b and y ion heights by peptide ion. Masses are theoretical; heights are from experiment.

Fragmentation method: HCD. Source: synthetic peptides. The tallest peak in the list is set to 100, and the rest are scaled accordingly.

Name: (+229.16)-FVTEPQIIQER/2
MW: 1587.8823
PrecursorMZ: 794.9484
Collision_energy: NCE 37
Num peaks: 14
175.119 27 y1
304.162 3 y2
377.239 14 b1
476.307 8 b2
577.355 5 b3
658.388 55 y5
706.397 18 b4
883.500 27 y7
931.509 100 b6
1012.542 5 y8
1044.593 5 b7
1113.590 15 y9
1157.677 3 b8
1212.658 8 y10

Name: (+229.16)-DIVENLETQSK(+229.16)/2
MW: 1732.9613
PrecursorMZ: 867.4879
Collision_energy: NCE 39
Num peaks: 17
345.197 100 b1
376.276 21 y1
458.281 43 b2
463.308 22 y2
557.350 20 b3
591.366 8 y3
686.392 16 b4
692.414 13 y4
800.435 15 b5
821.457 7 y5
913.519 5 b6
934.541 3 y6
1042.562 5 b7
1048.584 4 y7
1143.609 2 b8
1177.626 4 y8
1276.695 2 y9

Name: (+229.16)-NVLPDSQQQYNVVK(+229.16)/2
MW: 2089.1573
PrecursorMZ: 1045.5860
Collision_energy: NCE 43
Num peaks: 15
344.213 100 b1
376.276 34 y1
443.282 71 b2
475.344 18 y2
556.366 48 b3
574.413 7 y3
688.456 10 y4
768.445 12 b5
851.519 7 y5
855.477 3 b6
979.577 3 y6
983.536 4 b7
1111.594 2 b8
1239.653 3 b9
1322.727 2 y9

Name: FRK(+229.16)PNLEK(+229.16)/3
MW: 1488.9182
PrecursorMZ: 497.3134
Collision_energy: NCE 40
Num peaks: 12
304.177 17 b2
331.221 7 b3++
376.276 100 y1
415.253 5 y5++
436.769 6 b5++
493.311 4 b6++
505.318 46 y2
557.832 9 b7++
593.882 13 y6++
618.402 18 y3
732.445 12 y4
829.498 32 y5

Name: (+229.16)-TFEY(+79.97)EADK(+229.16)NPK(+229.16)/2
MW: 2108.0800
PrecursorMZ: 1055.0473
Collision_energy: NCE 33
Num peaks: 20
331.218 18 b1
376.276 28 y1
473.328 100 y2
478.286 12 b2
587.371 25 y3
607.329 18 b3
751.886 9 y8++
816.408 6 y9++
818.887 27 b9++
850.359 6 b4
889.942 11 y10++
944.629 88 y4
979.401 18 b5
1050.438 8 b6
1059.656 10 y5
1130.693 12 y6
1165.465 77 b7
1259.736 9 y7
1522.723 11 b8
1636.766 34 b9

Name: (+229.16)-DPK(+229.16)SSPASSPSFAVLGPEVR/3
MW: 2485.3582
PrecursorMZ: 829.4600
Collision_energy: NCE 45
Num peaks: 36
175.119 44 y1
202.119 2 y3++
274.187 55 y2
345.197 100 b1
400.258 6 b3++
443.774 10 b4++
487.290 24 b5++
500.283 14 y4
535.816 3 b6++
557.304 36 y5
571.335 22 b7++
614.851 18 b8++
658.367 21 b9++
670.388 28 y6
706.893 1 b10++
750.409 16 b11++
769.457 25 y7
799.508 5 b3
823.943 4 b12++
840.494 21 y8
844.436 2 y17++
859.462 4 b13++
886.540 4 b4
973.572 5 b5
987.562 12 y9
1071.591 5 y19++
1074.594 14 y10
1141.662 4 b7
1171.647 27 y11
1258.679 7 y12
1315.726 3 b9
1345.711 8 y13
1416.748 3 y14
1513.801 10 y15
1600.833 2 y16
1687.865 2 y17

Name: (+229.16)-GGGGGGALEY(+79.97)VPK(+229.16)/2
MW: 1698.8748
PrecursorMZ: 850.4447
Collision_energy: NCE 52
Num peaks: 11
287.192 31 b1
344.213 22 b2
376.276 34 y1
401.235 20 b3
458.256 19 b4
473.328 63 y2
515.278 27 b5
572.299 96 b6
643.336 100 b7
756.420 40 b8
885.463 31 b9

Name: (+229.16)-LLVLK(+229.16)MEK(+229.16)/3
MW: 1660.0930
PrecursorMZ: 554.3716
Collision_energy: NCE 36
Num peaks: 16
343.254 78 b1
376.276 43 y1
456.338 56 b2
497.312 23 y4++
505.318 22 y2
513.378 26 b5++
555.407 37 b3
578.898 10 b6++
603.388 56 y6++
636.359 37 y3
643.420 24 b7++
659.930 100 y7++
668.491 18 b4
993.617 9 y4
1106.701 9 y5
1205.769 2 y6

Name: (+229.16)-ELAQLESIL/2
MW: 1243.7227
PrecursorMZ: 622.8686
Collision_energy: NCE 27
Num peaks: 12
132.102 2 y1
245.186 21 y2
332.218 5 y3
359.213 2 b1
461.261 2 y4
472.297 5 b2
543.334 23 b3
671.393 100 b4
784.477 34 b5
913.519 27 b6
1000.551 43 b7
1113.635 2 b8

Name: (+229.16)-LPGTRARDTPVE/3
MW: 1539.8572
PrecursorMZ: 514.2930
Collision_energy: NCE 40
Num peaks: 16
148.060 79 y1
247.129 18 y2
343.254 100 b1
344.182 37 y3
377.742 18 b5++
413.261 3 b6++
445.229 45 y4
472.251 5 y8++
491.311 18 b7++
497.328 18 b3
522.775 3 y9++
548.825 37 b8++
598.376 5 b4
599.812 42 y11++
647.875 5 b10++
787.394 11 y7